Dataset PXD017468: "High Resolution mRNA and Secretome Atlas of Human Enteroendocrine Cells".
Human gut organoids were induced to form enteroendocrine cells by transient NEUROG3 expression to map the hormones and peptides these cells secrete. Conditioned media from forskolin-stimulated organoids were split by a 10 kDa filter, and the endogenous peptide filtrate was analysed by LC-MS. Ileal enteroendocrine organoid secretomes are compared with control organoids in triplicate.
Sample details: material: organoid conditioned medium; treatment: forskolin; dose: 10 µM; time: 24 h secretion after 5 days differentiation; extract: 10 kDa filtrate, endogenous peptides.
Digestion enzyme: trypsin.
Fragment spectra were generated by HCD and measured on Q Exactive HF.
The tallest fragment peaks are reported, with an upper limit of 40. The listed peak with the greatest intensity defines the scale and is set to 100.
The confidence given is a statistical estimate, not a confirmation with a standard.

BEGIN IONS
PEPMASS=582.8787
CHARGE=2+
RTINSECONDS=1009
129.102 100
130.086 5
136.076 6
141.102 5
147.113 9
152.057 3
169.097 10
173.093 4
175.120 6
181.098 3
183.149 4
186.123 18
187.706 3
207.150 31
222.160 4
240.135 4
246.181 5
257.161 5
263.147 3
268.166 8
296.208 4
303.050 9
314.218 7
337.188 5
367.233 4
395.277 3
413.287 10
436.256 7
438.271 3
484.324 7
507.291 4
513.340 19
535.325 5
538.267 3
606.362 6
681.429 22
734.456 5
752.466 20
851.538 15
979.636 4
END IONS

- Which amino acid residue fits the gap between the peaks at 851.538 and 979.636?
  Gap 128.098: lysine (K), residue mass 128.095.

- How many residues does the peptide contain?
  The peptide is 12 residues long.

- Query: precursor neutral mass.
  1163.743 Da. Working: subtract the proton mass 1.00728 from the m/z, then multiply by 2.

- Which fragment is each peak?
  147.113: y1 +K
246.181: y2 +V
513.340: y5 +PAV
681.429: y7 +PA
752.466: y8 +A
851.538: y9 +V
979.636: y10 +K
186.123: b2 +GK
314.218: b3 +K
413.287: b4 +V
484.324: b5 +A
129.102: y1-H2O
130.086: y1-NH3
169.097: b2-NH3
296.208: b3-H2O
395.277: b4-H2O
240.135: internal-APA
268.166: internal-VAP
337.188: internal-APAP
367.233: internal-PAVV
436.256: internal-PAPAV
535.325: internal-PAPAVV

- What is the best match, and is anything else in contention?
  - GKKVAPAPAVVK 99%

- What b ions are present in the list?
  b2, b3, b4 and b5.

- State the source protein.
  Large ribosomal subunit protein eL8 (RPL7A, P62424), residues 9 to 20.